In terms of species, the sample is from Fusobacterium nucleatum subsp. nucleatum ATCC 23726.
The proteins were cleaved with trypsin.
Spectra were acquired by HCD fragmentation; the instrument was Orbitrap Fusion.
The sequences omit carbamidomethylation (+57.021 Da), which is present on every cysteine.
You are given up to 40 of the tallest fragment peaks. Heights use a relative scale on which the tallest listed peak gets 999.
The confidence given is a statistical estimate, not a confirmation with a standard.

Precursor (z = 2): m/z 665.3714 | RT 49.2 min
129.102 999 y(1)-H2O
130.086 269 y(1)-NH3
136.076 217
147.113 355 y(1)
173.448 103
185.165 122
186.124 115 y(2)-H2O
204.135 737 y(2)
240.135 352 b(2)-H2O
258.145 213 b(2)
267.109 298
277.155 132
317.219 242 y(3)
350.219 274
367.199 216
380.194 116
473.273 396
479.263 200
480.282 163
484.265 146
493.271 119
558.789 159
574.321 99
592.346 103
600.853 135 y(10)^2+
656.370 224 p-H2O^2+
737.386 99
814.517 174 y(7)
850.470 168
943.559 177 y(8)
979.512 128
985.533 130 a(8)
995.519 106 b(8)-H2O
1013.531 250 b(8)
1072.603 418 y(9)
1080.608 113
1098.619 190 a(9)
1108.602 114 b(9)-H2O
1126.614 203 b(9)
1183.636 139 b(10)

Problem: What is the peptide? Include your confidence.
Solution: EKEELREVIGK (confident)
Probably mixed in: IVHEIYTPTQK, charge 2, m/z 664.87; its peaks: b(3) 350.219, y(4) 473.273, b(4) 479.263, y(5) 574.321, b(5) 592.346, y(6) 737.386, y(7) 850.470, y(8) 979.512